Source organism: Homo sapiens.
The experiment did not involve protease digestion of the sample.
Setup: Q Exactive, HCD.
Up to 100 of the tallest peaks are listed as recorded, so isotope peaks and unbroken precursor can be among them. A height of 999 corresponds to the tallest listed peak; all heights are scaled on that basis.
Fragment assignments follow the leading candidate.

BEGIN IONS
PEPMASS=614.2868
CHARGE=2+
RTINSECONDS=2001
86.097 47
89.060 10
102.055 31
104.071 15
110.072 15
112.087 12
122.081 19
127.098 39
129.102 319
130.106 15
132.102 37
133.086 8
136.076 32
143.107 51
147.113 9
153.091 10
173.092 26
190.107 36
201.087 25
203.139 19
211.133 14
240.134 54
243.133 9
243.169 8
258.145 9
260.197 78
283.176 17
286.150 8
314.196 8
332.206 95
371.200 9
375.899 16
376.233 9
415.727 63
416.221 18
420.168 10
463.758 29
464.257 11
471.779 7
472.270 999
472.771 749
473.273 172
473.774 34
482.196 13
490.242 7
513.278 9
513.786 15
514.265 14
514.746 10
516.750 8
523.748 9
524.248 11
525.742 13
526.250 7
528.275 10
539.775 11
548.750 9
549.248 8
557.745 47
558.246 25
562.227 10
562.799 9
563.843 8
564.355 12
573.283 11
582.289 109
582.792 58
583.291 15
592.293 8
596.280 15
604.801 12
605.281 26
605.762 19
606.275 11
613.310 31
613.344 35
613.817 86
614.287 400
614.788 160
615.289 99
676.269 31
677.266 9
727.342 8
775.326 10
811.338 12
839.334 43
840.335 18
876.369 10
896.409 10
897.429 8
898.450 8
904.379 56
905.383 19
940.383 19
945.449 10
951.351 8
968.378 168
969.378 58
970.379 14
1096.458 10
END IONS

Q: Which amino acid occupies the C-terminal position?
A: L/I, that is, leucine or isoleucine.

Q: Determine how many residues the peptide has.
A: Residue count: 9.

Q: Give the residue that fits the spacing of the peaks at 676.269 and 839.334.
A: Taking the difference yields 163.065, in agreement with tyrosine (Y), residue mass 163.063.

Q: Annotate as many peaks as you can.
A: precursor++ at 614.287; b7 at 968.378; precursor++ iso1 at 614.788; precursor-CH4SO++ at 582.289; precursor++ iso2 at 615.289; y2 at 260.197; precursor-CH4SO++ iso1 at 582.792; b7 iso1 at 969.378; b7-CH4SO at 904.379; imm L/I at 86.097; b6 at 839.334; y1 at 132.102; imm Y at 136.076; b5 at 676.269; imm E at 102.055; precursor-H2O++ at 605.281; a7 at 940.383; b7-CH4SO iso1 at 905.383; b6 iso1 at 840.335; precursor-CH4SO++ iso2 at 583.291; b7 iso2 at 970.379; a6 at 811.338; imm R-NH3 at 112.087; b8 at 1096.458; b6++ at 420.168; b4 at 562.227; b2 at 286.150; b7-NH3 at 951.351; y2-NH3 at 243.169

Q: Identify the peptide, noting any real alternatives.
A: REM[Oxidation]ENYEKI (99%)

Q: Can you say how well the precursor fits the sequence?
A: Calculation gives m/z 614.2873, hence an error of -0.9 ppm.

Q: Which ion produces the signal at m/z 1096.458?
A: m/z 1096.458 is identified as b8, representing the first 8 residues (REMENYEK), charge 1+.

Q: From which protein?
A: THO complex subunit 7 (THOC7, Q6I9Y2), residues 76 to 84.